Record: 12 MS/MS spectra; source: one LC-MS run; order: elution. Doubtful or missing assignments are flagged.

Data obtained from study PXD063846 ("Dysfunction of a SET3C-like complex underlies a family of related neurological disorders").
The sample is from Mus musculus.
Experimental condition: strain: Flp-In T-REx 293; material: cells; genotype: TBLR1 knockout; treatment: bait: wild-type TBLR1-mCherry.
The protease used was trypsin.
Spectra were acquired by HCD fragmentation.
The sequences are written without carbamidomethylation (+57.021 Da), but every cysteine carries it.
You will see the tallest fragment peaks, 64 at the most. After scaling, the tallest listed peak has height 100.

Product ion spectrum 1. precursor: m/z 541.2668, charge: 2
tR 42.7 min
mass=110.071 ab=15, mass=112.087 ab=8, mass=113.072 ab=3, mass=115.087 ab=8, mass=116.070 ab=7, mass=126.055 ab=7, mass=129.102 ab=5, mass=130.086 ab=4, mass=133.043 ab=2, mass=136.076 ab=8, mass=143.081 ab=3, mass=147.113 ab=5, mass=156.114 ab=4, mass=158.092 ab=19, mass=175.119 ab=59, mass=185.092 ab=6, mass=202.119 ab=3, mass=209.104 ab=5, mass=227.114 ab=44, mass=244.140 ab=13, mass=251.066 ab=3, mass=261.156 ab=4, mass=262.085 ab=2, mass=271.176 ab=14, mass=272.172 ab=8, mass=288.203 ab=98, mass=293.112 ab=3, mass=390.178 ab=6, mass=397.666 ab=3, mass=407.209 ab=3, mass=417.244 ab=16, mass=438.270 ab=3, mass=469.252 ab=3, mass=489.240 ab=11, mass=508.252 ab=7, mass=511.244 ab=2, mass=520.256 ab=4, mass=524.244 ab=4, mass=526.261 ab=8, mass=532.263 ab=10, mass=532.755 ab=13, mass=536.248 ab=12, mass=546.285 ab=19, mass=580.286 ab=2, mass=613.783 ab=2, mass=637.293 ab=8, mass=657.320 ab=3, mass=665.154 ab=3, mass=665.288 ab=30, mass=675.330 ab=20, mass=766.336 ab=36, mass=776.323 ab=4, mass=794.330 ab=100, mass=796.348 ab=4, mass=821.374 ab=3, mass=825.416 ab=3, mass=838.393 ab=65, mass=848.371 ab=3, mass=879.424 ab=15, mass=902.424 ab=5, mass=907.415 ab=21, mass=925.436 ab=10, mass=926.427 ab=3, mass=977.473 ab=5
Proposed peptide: SRYEEELR [very strong, 99%]
Elemental formula: C45H72N14O17 | Neutral mass: 1080.519 Da
Assignments: b6 794.330 | y2 288.203 | y6 838.393 | y1 175.119 | b2-17 227.114 | a6 766.336 | b5 665.288 | b7 907.415 | y5 675.330 | y1-17 158.092 | y4 546.285 | y3 417.244 | a7 879.424 | y2-17 271.176 | b2 244.140 | parent-17^2+ 532.755 | b4 536.248 | y7-17^2+ 489.240 | parent-18^2+ 532.263 | imm. R-17 112.087 | a5 637.293 | imm. Y 136.076 | a4 508.252 | b3-17 390.178 | y7-17 977.473 | b6-18 776.323 | y5-18 657.320 | y6-17 821.374 | internal YE 293.112 | b6^2+ 397.666

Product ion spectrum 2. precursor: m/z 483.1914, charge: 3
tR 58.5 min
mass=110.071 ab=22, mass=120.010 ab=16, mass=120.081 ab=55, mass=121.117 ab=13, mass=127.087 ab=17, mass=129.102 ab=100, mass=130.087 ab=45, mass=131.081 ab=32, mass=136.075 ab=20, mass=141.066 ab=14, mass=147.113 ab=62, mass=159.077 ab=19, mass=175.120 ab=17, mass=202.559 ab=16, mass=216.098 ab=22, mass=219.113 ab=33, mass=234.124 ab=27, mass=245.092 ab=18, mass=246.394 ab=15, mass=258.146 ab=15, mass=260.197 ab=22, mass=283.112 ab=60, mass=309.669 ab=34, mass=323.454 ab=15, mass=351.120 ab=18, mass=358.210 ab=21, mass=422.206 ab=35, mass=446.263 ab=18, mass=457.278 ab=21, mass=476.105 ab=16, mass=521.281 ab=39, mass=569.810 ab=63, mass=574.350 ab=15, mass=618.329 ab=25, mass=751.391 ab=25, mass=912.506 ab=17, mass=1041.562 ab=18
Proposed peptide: not identified
Neutral mass: 1446.552 Da

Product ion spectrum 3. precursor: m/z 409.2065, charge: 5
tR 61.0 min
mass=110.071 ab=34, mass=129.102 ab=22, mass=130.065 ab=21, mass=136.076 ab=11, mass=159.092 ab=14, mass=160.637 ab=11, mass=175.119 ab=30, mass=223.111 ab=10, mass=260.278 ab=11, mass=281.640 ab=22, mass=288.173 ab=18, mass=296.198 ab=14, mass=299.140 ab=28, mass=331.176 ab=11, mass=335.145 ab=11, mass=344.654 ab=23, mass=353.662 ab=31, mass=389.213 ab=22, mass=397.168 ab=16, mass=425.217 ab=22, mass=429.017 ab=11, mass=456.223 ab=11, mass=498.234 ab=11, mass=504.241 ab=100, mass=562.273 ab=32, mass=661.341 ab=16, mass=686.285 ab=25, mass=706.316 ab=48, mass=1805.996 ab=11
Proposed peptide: CVHIWNTQTGALVHSYR [strong, 90%]
Elemental formula: C90H136N28O25S | Neutral mass: 2040.996 Da
Assignments: imm. H 110.071 | y4 562.273 | y1 175.119 | y4^2+ 281.640 | y3 425.217 | y5 661.341 | b3 397.168 | imm. W 159.092 | imm. Y 136.076 | y5^2+ 331.176

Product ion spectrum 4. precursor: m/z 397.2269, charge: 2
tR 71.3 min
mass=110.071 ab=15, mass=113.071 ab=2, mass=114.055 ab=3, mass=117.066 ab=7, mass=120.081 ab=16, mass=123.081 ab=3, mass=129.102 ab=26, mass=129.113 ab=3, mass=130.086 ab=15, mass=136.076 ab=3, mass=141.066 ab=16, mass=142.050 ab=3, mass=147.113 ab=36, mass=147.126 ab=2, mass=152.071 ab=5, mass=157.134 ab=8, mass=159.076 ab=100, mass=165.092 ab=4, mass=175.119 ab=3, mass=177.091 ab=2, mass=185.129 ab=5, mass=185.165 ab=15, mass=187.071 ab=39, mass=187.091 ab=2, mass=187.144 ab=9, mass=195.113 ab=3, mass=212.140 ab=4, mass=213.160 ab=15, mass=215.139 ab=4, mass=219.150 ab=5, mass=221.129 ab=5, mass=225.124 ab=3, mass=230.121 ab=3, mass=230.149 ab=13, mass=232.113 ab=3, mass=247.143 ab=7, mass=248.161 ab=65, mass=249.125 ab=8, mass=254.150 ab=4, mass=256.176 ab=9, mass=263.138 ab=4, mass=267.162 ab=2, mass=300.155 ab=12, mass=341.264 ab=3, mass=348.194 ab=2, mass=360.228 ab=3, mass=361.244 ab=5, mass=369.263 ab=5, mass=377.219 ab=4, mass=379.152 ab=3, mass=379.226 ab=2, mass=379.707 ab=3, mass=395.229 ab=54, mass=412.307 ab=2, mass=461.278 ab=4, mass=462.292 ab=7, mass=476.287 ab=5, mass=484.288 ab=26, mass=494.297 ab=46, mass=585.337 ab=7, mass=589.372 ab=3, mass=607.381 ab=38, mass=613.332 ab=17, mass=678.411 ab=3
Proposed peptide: DALVFTK [very strong, 99%]
Elemental formula: C37H60N8O11 | Neutral mass: 792.439 Da
Assignments: a2 159.076 | y2 248.161 | y3 395.229 | y4 494.297 | b2 187.071 | y5 607.381 | y1 147.113 | y1-18 129.102 | imm. F 120.081 | internal LV 213.160 | internal LV-28 185.165 | y1-17 130.086 | y2-18 230.149 | b3 300.155 | internal AL-28 157.134 | internal FT 249.125 | internal VF 247.143 | y4-18 476.287 | internal AL 185.129 | internal VF-28 219.150 | internal FT-28 221.129 | internal LVFT 461.278 | y3-18 377.219 | internal LVF 360.228 | y5-18 589.372 | internal VFT 348.194

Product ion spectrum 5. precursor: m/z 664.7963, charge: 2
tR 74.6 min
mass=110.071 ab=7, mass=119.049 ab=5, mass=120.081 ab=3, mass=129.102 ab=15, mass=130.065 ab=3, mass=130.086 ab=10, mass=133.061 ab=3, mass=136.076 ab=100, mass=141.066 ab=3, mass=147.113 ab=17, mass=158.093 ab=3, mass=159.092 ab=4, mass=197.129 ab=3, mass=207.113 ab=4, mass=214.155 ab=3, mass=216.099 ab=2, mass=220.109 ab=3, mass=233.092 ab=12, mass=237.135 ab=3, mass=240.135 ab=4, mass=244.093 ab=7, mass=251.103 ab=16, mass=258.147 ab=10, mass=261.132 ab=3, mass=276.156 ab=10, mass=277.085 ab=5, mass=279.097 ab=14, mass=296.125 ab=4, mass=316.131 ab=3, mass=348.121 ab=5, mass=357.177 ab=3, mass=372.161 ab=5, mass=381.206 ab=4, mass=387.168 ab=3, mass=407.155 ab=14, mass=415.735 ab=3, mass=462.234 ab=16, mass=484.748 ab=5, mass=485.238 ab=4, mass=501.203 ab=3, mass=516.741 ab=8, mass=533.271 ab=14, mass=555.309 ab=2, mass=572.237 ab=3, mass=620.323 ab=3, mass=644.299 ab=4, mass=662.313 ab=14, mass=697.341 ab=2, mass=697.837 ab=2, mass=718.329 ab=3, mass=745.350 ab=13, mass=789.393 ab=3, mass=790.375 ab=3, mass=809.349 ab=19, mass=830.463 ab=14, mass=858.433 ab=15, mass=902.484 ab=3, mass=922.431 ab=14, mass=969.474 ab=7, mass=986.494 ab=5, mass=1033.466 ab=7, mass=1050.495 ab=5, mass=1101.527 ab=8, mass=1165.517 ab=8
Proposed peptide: YDQLM[+15.9949]EAWEK [very strong, 99%]
Elemental formula: C59H85N13O20S | Neutral mass: 1327.578 Da
Assignments: imm. Y 136.076 | y6 809.349 | y1 147.113 | y3 462.234 | a2 251.103 | y1-18 129.102 | y7-64 858.433 | y4 533.271 | y5 662.313 | y7 922.431 | b3 407.155 | b2 279.097 | y6-64 745.350 | y2-18 258.147 | y2 276.156 | y1-17 130.086 | y9-64 1101.527 | y9 1165.517 | y8-18^2+ 516.741 | internal DQ 244.093 | y8-17 1033.466 | y8-64 986.494 | internal M[+15.9949]EA 348.121 | internal M[+15.9949]E 277.085 | y8 1050.495 | imm. W 159.092 | y5-18 644.299 | internal WE 316.131 | internal DQL 357.177 | internal EAW 387.168 | internal DQ-28 216.099

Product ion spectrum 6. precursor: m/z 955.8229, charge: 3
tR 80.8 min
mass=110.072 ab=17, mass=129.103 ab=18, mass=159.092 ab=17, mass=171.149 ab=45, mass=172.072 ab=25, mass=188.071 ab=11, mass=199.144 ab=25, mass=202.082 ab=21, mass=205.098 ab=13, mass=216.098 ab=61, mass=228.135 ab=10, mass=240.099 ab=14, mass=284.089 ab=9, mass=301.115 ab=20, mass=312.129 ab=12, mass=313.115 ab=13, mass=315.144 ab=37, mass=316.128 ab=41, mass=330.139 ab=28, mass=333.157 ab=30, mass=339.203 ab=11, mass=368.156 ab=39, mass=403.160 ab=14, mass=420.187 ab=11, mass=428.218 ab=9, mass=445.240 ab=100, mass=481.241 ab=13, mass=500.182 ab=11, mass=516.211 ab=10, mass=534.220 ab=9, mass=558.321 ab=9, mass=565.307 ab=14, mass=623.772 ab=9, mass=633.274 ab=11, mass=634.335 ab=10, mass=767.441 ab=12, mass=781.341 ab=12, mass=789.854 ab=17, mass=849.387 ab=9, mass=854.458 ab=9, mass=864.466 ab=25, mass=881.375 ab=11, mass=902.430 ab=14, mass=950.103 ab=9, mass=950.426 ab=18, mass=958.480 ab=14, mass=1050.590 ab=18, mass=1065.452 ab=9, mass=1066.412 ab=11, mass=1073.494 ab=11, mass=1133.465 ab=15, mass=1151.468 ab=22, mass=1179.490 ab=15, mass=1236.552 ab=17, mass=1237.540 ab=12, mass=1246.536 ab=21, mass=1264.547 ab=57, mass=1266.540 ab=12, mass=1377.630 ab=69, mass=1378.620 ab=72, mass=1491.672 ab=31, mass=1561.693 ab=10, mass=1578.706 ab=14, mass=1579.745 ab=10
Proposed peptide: [-17.0265]-QQQLEEEAAKPPEPEKPVSPPPIESK [strong, 90%]
Elemental formula: C127H201N31O44 | Neutral mass: 2864.447 Da
Assignments: b3 368.156 | y16^2+ 864.466 | y1-18 129.103 | y10 1050.590 | b2 240.099 | b4 481.241 | y7 767.441 | y8 854.458

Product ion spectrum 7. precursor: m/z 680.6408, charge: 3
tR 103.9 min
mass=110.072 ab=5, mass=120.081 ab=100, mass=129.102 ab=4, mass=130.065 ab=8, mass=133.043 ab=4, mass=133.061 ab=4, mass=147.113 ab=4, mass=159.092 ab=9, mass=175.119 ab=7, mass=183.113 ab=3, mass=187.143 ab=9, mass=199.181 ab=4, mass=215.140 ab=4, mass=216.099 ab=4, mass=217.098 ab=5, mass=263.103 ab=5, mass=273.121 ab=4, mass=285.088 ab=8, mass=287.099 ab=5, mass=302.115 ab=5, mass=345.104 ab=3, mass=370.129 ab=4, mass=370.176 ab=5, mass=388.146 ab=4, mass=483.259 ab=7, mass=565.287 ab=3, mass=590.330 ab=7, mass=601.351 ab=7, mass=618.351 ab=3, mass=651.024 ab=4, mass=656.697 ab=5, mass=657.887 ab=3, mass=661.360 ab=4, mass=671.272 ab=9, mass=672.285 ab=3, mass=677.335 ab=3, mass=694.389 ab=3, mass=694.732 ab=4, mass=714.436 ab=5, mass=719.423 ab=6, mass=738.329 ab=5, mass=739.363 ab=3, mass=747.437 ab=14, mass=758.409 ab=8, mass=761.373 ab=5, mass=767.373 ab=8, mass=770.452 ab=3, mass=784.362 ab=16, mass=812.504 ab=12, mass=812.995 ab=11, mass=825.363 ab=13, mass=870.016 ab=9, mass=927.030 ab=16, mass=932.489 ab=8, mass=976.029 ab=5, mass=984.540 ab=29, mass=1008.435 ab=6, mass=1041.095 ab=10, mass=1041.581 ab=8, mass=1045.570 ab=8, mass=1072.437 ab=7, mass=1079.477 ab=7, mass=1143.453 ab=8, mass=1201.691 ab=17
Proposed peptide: WDPTGNLLASCSDDM[+15.9949]TLK [strong, 90%]
Elemental formula: C85H134N22O32S2 | Neutral mass: 2038.901 Da
Assignments: b7 784.362 | y7 825.363 | imm. W 159.092 | b6 671.272 | y10 1143.453 | y9 1072.437 | y9-64 1008.435 | b2 302.115 | y6 738.329 | imm. C(cam) 133.043 | y1 147.113 | y1-18 129.102

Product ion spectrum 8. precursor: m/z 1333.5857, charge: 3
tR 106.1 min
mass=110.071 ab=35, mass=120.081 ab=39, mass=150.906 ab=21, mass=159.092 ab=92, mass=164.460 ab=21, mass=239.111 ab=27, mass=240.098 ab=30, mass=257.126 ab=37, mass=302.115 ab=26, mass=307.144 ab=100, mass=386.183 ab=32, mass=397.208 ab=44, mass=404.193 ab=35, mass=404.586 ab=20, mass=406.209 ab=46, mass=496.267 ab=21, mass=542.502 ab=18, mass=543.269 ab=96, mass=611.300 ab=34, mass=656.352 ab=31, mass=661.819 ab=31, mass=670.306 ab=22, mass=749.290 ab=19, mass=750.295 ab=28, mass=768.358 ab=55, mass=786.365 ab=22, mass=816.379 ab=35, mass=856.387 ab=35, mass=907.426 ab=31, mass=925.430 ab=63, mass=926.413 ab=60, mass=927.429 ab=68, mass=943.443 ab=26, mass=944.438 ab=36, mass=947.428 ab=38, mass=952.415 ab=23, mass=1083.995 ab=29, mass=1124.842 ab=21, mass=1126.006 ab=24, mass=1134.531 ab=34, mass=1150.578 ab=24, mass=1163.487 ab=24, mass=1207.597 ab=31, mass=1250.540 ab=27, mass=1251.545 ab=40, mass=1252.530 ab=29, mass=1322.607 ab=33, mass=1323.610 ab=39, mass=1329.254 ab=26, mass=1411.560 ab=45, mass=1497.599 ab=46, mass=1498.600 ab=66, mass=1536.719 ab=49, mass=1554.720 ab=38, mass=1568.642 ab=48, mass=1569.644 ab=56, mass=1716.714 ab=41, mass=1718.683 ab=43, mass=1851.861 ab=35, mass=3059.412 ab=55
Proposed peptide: QQFPFHSAPALDVDWQSNNTFASCSTDMCIHVCK [strong, 90%]
Elemental formula: C172H252N48O55S4 | Neutral mass: 3997.735 Da
Assignments: y2 307.144 | y4 543.269 | imm. W 159.092 | y12 isotope 1498.600 | b8-18 925.430 | b8-17 926.413 | y13 isotope 1569.644 | b6-17 768.358 | b14-17 1536.719 | y13 1568.642 | y12 1497.599 | y3 406.209 | internal PALD 397.208 | y10 isotope 1251.545 | b12-17 isotope 1323.610 | imm. F 120.081 | y7 947.428 | b2 257.126 | b3 404.193 | imm. H 110.071 | y6 816.379 | internal PALDVD 611.300 | b12-17 1322.607 | b3-18 386.183 | y5 656.352 | b11-17 1207.597 | b12-17^2+ 661.819 | b2-17 240.098 | b2-18 239.111 | y10 1250.540 | b8 943.443 | internal DW 302.115 | y9 1163.487 | y12^2+ 749.290

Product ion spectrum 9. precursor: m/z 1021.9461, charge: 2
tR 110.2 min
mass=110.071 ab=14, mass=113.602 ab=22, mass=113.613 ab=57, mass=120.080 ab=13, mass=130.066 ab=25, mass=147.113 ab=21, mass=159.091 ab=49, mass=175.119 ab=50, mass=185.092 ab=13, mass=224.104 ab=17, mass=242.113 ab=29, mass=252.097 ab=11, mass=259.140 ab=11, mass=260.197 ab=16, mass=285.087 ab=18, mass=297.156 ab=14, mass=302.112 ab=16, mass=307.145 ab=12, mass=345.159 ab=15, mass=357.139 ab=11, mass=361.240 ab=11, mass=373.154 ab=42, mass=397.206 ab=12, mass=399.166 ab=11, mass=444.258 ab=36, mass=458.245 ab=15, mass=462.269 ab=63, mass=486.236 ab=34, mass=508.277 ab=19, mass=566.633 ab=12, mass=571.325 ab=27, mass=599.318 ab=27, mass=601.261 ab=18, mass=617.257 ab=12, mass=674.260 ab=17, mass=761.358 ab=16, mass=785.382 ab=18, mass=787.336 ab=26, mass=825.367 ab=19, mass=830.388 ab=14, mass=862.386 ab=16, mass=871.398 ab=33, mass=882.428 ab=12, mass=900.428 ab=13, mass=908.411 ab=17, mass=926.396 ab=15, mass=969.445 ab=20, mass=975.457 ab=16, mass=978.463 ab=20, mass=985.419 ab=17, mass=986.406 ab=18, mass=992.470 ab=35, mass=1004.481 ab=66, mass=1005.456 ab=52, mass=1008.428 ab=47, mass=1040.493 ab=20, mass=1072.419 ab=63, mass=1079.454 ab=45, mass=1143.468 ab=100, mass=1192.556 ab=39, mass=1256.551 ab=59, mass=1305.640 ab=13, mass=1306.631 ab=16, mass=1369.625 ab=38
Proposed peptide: WDPSGMLLASCSDDM[+15.9949]TLK [very strong, 99%]
Elemental formula: C85H135N21O31S3 | Neutral mass: 2041.878 Da
Assignments: y10 1143.468 | y9 1072.419 | y11 1256.551 | imm. W 159.091 | y9-64 1008.428 | internal PSGM 373.154 | y11-64 1192.556 | y12 1369.625 | internal PSGML 486.236 | y16^2+ 871.398 | internal PSG 242.113 | internal PSGMLL 599.318 | b7 787.336 | y1 147.113 | b10-18 1040.493 | y4 508.277 | y7 825.367 | b6 674.260 | internal PSG-18 224.104 | y16-18^2+ 862.386 | b2 302.112 | y2 260.197 | b8 900.428 | y12-64 1305.640 | b8-18 882.428 | b3 399.166 | y3 361.240 | internal DPSG 357.139

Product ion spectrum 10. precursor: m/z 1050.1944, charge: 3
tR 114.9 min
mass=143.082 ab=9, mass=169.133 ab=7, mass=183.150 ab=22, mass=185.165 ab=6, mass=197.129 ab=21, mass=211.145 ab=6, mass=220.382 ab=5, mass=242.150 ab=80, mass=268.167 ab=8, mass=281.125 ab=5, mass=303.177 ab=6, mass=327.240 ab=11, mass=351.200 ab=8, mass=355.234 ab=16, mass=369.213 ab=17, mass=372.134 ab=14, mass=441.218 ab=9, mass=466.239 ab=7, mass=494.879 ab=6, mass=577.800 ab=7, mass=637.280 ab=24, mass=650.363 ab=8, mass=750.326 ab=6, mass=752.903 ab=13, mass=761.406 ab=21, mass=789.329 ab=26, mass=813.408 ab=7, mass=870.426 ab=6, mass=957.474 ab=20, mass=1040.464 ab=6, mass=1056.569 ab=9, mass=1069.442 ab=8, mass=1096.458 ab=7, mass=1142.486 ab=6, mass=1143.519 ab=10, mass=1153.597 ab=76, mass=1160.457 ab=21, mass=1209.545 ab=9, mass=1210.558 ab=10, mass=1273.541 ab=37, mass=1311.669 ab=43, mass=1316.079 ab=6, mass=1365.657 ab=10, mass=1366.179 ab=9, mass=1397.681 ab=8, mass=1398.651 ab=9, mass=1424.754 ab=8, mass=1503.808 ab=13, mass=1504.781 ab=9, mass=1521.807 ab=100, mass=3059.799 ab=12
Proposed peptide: AAVIPPM[+15.9949]VSCTPCNIPIGTPVSGYALYQR [strong, 90%]
Elemental formula: C139H222N36O41S3 | Neutral mass: 3147.561 Da
Assignments: y14 1521.807 | b3 242.150 | y10 1153.597 | y12 1311.669 | internal IP-28 183.150 | internal PV 197.129 | y14^2+ 761.406 | y8 957.474 | internal PIGT 369.213 | b4 355.234 | internal PCN 372.134 | y14-18 1503.808 | a4 327.240 | internal PPM[+15.9949]V 441.218 | b2 143.082 | y14-17 1504.781 | internal PIG 268.167 | y13 1424.754 | y5 650.363 | y25^2+ 1397.681 | internal PV-28 169.133 | y3 466.239 | internal IP 211.145 | y2 303.177

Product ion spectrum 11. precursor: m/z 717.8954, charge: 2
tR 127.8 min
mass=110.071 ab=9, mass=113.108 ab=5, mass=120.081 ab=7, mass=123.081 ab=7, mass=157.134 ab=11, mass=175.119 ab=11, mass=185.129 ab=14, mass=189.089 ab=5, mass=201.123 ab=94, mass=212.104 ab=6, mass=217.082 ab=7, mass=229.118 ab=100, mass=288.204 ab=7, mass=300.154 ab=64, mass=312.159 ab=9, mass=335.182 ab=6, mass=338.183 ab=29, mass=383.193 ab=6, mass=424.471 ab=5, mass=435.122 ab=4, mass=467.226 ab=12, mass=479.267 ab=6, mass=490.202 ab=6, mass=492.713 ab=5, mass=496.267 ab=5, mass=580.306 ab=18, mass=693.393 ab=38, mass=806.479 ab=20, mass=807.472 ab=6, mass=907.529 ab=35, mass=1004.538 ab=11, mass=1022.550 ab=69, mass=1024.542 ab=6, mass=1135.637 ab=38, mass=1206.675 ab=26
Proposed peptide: DLALDTLIIEYR [very strong, 99%]
Elemental formula: C65H107N15O21 | Neutral mass: 1433.776 Da
Assignments: b2 229.118 | a2 201.123 | y8 1022.550 | b3 300.154 | y5 693.393 | y9 1135.637 | y7 907.529 | y2 338.183 | y10 1206.675 | y6 806.479 | y4 580.306 | internal LA 185.129 | y3 467.226 | y8-18 1004.538 | internal LA-28 157.134 | y1 175.119 | internal DT 217.082 | internal DT-28 189.089

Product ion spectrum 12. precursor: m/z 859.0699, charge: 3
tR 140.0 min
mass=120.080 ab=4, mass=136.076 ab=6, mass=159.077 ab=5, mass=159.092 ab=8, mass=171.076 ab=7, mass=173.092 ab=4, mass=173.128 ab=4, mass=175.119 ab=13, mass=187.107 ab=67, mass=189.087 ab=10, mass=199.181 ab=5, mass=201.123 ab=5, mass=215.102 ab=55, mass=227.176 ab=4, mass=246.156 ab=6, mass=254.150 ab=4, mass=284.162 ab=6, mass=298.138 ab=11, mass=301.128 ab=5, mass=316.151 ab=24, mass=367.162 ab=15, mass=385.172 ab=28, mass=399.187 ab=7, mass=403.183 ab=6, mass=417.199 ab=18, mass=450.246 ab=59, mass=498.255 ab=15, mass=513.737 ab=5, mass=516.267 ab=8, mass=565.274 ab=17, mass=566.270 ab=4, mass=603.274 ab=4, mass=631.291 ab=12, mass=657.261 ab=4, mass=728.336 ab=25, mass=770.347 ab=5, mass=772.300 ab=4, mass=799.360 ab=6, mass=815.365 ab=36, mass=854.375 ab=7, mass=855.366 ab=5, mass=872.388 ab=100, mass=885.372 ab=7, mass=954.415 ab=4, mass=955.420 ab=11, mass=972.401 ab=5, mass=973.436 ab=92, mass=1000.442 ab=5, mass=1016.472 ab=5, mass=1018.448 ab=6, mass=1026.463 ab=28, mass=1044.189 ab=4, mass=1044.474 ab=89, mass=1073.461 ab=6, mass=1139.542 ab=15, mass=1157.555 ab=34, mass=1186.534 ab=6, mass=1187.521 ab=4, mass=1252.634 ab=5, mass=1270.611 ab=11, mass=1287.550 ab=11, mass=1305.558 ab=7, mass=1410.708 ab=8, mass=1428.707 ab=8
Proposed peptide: DVTSLDWNSEGTLLATGSYDGFAR [very strong, 99%]
Elemental formula: C112H167N29O41 | Neutral mass: 2574.188 Da
Assignments: y8 872.388 | y9 973.436 | y10 1044.474 | a2 187.107 | y4 450.246 | b2 215.102 | y7 815.365 | y11 1157.555 | b4-18 385.172 | y10-18 1026.463 | y6 728.336 | b3 316.151 | internal TSLD 417.199 | y5 565.274 | b5-18 498.255 | y11-18 1139.542 | y1 175.119 | b6 631.291 | y9-18 955.420 | b12-18 1287.550 | b3-18 298.138 | internal TS 189.087 | imm. W 159.092 | y14 1428.707 | b5 516.267 | y14-18 1410.708 | internal TS-18 171.076 | b12 1305.558 | y8-18 854.375 | b4 403.183 | y2 246.156 | b7-18 799.360 | b9 1018.448 | imm. Y 136.076 | internal WN 301.128 | internal LL-28 199.181 | y10-18^2+ 513.737 | b9-18 1000.442 | internal VT 201.123 | y8-17 855.366 | y12-18 1252.634 | internal GT 159.077 | imm. F 120.080 | internal AT 173.092 | internal LL 227.176 | internal VT-28 173.128